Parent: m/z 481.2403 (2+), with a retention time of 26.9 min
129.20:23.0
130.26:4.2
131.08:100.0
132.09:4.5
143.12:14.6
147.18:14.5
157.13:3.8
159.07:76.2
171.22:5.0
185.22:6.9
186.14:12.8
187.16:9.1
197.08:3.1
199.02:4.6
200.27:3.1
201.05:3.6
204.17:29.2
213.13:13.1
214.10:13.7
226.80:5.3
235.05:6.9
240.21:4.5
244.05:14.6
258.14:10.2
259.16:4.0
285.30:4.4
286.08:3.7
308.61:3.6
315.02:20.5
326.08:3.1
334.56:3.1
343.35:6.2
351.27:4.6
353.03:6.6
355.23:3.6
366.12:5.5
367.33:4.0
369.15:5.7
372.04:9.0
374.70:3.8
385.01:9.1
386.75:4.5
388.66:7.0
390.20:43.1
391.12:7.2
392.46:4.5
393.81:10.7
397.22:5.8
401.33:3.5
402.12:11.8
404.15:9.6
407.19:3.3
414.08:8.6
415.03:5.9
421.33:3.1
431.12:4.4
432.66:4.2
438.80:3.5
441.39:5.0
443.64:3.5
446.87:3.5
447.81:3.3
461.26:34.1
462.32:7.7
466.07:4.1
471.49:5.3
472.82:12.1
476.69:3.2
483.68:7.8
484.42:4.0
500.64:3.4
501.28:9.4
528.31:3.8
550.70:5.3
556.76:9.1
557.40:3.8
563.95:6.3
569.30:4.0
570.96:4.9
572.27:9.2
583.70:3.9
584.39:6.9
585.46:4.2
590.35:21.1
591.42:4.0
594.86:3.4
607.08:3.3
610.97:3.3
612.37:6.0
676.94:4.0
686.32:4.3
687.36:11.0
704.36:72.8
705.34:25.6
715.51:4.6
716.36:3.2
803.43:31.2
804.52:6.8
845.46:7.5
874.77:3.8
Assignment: SAVNEAWGK (0.99)
Monoisotopic mass: 960.4665 Da | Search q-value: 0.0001 | Order not shown by the fragments: S1-A2
Explained peaks: 147.18 (y1); 204.17 (y2); 390.20 (y3); 461.26 (y4); 590.35 (y5); 704.36 (y6); 803.43 (y7); 258.14 (b3); 501.28 (b5); 572.27 (b6); 129.20 (y1-H2O); 186.14 (y2-H2O); 686.32 (y6-H2O); 687.36 (y6-NH3); 240.21 (b3-H2O); 355.23 (b4-NH3); 131.08 (a2); 391.12 (y3 13C); 462.32 (y4 13C); 591.42 (y5 13C); 705.34 (y6 13C); 804.52 (y7 13C)

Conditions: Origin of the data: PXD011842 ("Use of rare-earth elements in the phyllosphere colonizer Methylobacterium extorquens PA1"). The sample derives from Methylorubrum extorquens PA1. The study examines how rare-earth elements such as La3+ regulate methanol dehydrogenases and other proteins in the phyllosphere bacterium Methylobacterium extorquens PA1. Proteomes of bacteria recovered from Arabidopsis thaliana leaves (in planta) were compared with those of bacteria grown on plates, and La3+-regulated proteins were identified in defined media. Sample conditions: strain: PA1; material: bacterial cells; setting: in planta (Arabidopsis thaliana phyllosphere). The proteins underwent trypsin digestion. Measured on Orbitrap Fusion (HCD). Fragment tolerance: 0.5 m/z.